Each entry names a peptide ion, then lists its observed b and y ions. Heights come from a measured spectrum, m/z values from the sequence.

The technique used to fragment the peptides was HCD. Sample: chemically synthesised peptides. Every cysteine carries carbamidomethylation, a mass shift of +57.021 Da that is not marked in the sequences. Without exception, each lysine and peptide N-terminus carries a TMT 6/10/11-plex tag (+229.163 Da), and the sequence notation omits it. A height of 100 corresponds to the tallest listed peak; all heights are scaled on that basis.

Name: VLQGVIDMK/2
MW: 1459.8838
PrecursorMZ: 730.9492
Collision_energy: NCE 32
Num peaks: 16
329.2386 70 b(1)
376.2757 21 y(1)
442.3227 42 b(2)
507.3162 100 y(2)
570.3813 35 b(3)
622.3431 23 y(3)
627.4027 16 b(4)
726.4711 24 b(5)
735.4272 23 y(4)
834.4957 6 y(5)
839.5552 12 b(6)
891.5171 29 y(6)
954.5822 44 b(7)
1019.5757 15 y(7)
1085.6227 5 b(8)
1132.6598 29 y(8)

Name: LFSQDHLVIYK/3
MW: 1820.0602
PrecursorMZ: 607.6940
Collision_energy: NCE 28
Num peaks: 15
343.2543 1 b(1)
376.2757 48 y(1)
479.2532 100 b(6)++
501.3209 6 y(6)++
535.7952 80 b(7)++
539.3391 44 y(2)
585.3295 70 b(8)++
641.8715 22 b(9)++
652.4232 57 y(3)
705.4133 2 b(4)
723.4031 2 b(10)++
751.4915 51 y(4)
820.4402 20 b(5)
864.5756 11 y(5)
957.4991 5 b(6)

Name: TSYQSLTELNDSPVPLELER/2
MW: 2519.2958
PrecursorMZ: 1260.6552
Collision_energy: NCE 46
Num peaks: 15
175.1190 94 y(1)
304.1616 14 y(2)
331.2179 83 b(1)
417.2456 36 y(3)
418.2499 100 b(2)
546.2882 9 y(4)
581.3132 56 b(3)
709.3718 69 b(4)
756.4250 30 y(6)
796.4039 51 b(5)
909.4879 11 b(6)
952.5462 10 y(8)
1010.5356 12 b(7)
1039.5782 37 y(9)
1139.5781 10 b(8)

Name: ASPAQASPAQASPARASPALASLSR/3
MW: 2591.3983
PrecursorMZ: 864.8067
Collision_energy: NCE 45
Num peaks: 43
175.1190 77 y(1)
262.1510 18 y(2)
301.2073 100 b(1)
375.2350 8 y(3)
388.2393 98 b(2)
407.7427 1 y(8)++
462.2671 13 y(4)
485.2921 4 b(3)
533.3042 13 y(5)
556.3292 70 b(4)
564.8278 2 y(11)++
600.3464 2 y(12)++
646.3882 9 y(6)
648.8727 7 y(13)++
684.3878 73 b(5)
692.3888 7 y(14)++
717.4254 6 y(7)
727.9073 5 y(15)++
755.4249 45 b(6)
791.9366 3 y(16)++
810.9364 3 b(15)++
814.4781 57 y(8)
827.4552 2 y(17)++
842.4570 55 b(7)
875.9816 17 y(18)++
889.9709 4 b(17)++
901.5101 29 y(9)
919.4976 9 y(19)++
938.4974 4 b(18)++
939.5097 3 b(8)
955.0161 8 y(20)++
972.5472 35 y(10)
974.0159 8 b(19)++
1010.5468 12 b(9)
1019.0454 4 y(21)++
1030.5580 3 b(20)++
1054.5640 6 y(22)++
1103.0903 13 y(23)++
1138.6053 6 b(10)
1146.6063 5 y(24)++
1209.6425 11 b(11)
1296.6746 5 b(12)
1691.9026 5 b(16)

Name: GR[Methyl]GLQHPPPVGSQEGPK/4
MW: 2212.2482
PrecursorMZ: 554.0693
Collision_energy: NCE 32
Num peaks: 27
237.1679 37 y(2)++
265.6786 17 y(3)++
330.5329 7 b(7)+++
362.8839 5 b(8)+++
376.2757 31 y(1)
378.2399 5 b(5)++
428.2576 12 b(10)+++
446.7693 100 b(6)++
447.2647 66 b(11)+++
473.3285 68 y(2)
476.2754 20 b(12)+++
495.2957 20 b(7)++
518.9616 20 b(13)+++
530.3500 95 y(3)
543.8221 7 b(8)++
561.9758 17 b(14)+++
580.9830 4 b(15)+++
641.8827 41 b(10)++
659.3926 43 y(4)
670.3934 38 b(11)++
713.9095 19 b(12)++
755.4725 4 b(5)
777.9387 17 b(13)++
842.4600 10 b(14)++
870.9708 4 b(15)++
892.5314 29 b(6)
931.5046 4 y(7)

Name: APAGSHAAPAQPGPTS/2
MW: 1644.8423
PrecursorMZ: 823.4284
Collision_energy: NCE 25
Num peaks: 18
301.2073 5 b(1)
304.1503 6 y(3)
361.1718 2 y(4)
446.7455 4 b(8)++
458.2245 100 y(5)
530.7905 2 b(10)++
586.2831 4 y(6)
594.8198 23 b(11)++
643.3462 3 b(12)++
671.8569 12 b(13)++
750.4096 3 b(6)
754.3730 18 y(8)
770.9071 10 b(15)++
821.4467 6 b(7)
825.4101 4 y(9)
892.4838 21 b(8)
1060.5737 3 b(10)
1188.6323 30 b(11)

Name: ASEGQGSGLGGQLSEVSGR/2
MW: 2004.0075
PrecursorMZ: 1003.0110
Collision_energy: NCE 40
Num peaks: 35
175.1190 56 y(1)
232.1404 21 y(2)
301.2073 100 b(1)
319.1725 35 y(3)
388.2393 64 b(2)
418.2408 68 y(4)
517.2819 77 b(3)
547.2834 17 y(5)
574.3034 47 b(4)
634.3155 32 y(6)
652.3337 4 y(14)++
702.3620 55 b(5)
747.3995 23 y(7)
759.3834 38 b(6)
846.4155 39 b(7)
875.4581 17 y(8)
903.4370 87 b(8)
932.4796 18 y(9)
989.5010 49 y(10)
1016.5210 40 b(9)
1073.5425 24 b(10)
1102.5851 19 y(11)
1130.5640 26 b(11)
1159.6066 29 y(12)
1246.6385 19 y(13)
1258.6226 32 b(12)
1303.6600 40 y(14)
1371.7065 8 b(13)
1431.7186 8 y(15)
1458.7386 6 b(14)
1488.7401 49 y(16)
1587.7812 5 b(15)
1617.7827 10 y(17)
1686.8496 5 b(16)
1704.8147 21 y(18)

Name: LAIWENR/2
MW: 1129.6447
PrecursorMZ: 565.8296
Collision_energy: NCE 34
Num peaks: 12
175.1190 34 y(1)
289.1619 100 y(2)
343.2543 29 b(1)
414.2914 25 b(2)
418.2045 2 y(3)
527.3754 39 b(3)
604.2838 7 y(4)
713.4548 13 b(4)
717.3679 4 y(5)
788.4050 13 y(6)
842.4974 23 b(5)
956.5403 5 b(6)